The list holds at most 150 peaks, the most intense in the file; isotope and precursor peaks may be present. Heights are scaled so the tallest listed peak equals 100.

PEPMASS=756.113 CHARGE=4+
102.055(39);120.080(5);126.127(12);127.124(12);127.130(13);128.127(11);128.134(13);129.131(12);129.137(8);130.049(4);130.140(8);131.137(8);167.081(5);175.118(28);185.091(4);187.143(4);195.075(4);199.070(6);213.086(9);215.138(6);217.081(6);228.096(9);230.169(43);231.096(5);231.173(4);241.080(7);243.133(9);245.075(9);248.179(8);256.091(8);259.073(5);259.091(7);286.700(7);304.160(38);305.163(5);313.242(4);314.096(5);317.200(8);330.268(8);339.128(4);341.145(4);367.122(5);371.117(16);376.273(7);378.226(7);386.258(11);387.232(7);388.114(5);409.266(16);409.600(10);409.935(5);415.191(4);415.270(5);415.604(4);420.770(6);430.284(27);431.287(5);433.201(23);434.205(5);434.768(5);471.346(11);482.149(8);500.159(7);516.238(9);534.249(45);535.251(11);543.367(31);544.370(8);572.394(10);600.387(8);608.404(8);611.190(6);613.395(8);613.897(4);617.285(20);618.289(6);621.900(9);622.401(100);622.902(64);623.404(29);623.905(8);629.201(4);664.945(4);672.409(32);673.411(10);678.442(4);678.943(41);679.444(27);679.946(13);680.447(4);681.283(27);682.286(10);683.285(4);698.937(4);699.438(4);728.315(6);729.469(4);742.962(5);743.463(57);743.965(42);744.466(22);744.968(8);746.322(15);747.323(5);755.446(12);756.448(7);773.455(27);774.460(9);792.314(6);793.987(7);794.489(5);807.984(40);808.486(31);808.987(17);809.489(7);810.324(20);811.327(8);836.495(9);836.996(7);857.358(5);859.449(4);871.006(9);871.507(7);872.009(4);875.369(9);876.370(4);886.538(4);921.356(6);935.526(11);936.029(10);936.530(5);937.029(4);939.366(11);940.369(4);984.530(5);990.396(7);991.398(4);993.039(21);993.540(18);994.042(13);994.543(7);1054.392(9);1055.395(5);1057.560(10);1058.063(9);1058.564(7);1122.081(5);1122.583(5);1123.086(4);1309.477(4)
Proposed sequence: [TMT6plex]-SLLETIK[TMT6plex]LEEGS[Phospho]EDEEM[Oxidation]TEER, probability 99%
Mods: a TMT 6/10/11-plex tag on the N-terminus, a TMT 6/10/11-plex tag on K7, phosphorylation on S12 and oxidation on M17
Formula: C117[13C]8H208N27[15N]2O52PS
Bond coverage: 19 of 20
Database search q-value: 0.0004
Measured neutral mass: 3020.423 Da
Residues whose order the peaks leave open: S12-E13
Marked peaks: 102.055 imm E, 126.127 reporter ion, 127.124 reporter ion, 127.130 reporter ion, 128.127 reporter ion, 128.134 reporter ion, 129.131 reporter ion, 129.137 reporter ion, 130.140 reporter ion, 131.137 reporter ion, 175.118 y1, 187.143 TI-CO internal, 213.086 ET-H2O internal, 215.138 TI internal, 217.081 ED-CO internal, 230.169 intact tag, 231.096 ET internal, 231.173 intact tag M+1, 241.080 EE-H2O internal, 243.133 LE internal, 245.075 ED internal, 259.091 EE internal, 304.160 y2, 305.163 y2 M+1, 317.200 b1, 341.145 y5++, 415.191 y3-H2O, 430.284 b2, 431.287 b2 M+1, 433.201 y3, 434.205 y3 M+1, 471.346 IK[TMT6plex] internal, 516.238 y4-H2O, 534.249 y4, 535.251 y4 M+1, 543.367 b3, 544.370 b3 M+1, 572.394 TIK[TMT6plex] internal, 600.387 K[TMT6plex]LE internal, 613.395 b7-H2O++, 613.897 b7-H2O++ M+1, 617.285 y5-CH4SO, 618.289 y5-CH4SO M+1, 622.401 b7++, 622.902 b7++ M+1, 623.404 b7++ M+2, 623.905 b7++ M+3, 672.409 b4, 673.411 b4 M+1, 678.943 b8++, 679.444 b8++ M+1, 679.946 b8++ M+2, 680.447 b8++ M+3, 681.283 y5, 682.286 y5 M+1, 683.285 y5 M+2, 743.463 b9++, 743.965 b9++ M+1, 744.466 b9++ M+2, 744.968 b9++ M+3, 746.322 y6-CH4SO, 747.323 y6-CH4SO M+1, 773.455 b5, 774.460 b5 M+1, 792.314 y6-H2O, 807.984 b10++, 808.486 b10++ M+1, 808.987 b10++ M+2, 809.489 b10++ M+3, 810.324 y6, 811.327 y6 M+1, 836.495 b11++, 836.996 b11++ M+1, 871.006 b12-H3PO4++, 871.507 b12-H3PO4++ M+1, 872.009 b12-H3PO4++ M+2, 875.369 y7-CH4SO, 876.370 y7-CH4SO M+1, 886.538 b6, 921.356 y7-H2O, 935.526 b13-H3PO4++, 936.029 b13-H3PO4++ M+1, 936.530 b13-H3PO4++ M+2, 937.029 b13-H3PO4++ M+3, 939.366 y7, 940.369 y7 M+1, 990.396 y8-CH4SO, 991.398 y8-CH4SO M+1, 993.039 b14-H3PO4++, 993.540 b14-H3PO4++ M+1, 994.042 b14-H3PO4++ M+2, 994.543 b14-H3PO4++ M+3, 1054.392 y8, 1055.395 y8 M+1, 1057.560 b15-H3PO4++, 1058.063 b15-H3PO4++ M+1, 1058.564 b15-H3PO4++ M+2, 1122.081 b16-H3PO4++, 1122.583 b16-H3PO4++ M+1, 1123.086 b16-H3PO4++ M+2, 1309.477 y11-H3PO4

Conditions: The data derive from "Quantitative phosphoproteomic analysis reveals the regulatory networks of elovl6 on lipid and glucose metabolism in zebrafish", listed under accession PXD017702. The sample derives from Danio rerio. Liver lysis in 8 M urea, trypsin digestion, TMT labelling and pooling, high-pH reverse-phase fractionation into 6 fractions, IMAC phosphopeptide enrichment; nanoLC (EASY-nLC 1000) Q Exactive Plus DDA, HCD. The sample: material: liver; extract: IMAC phosphopeptide enrichment; tmt mix: wild type and elovl6 knockout livers. The proteins underwent trypsin digestion. Which instrument and fragmentation? Q Exactive Plus and HCD.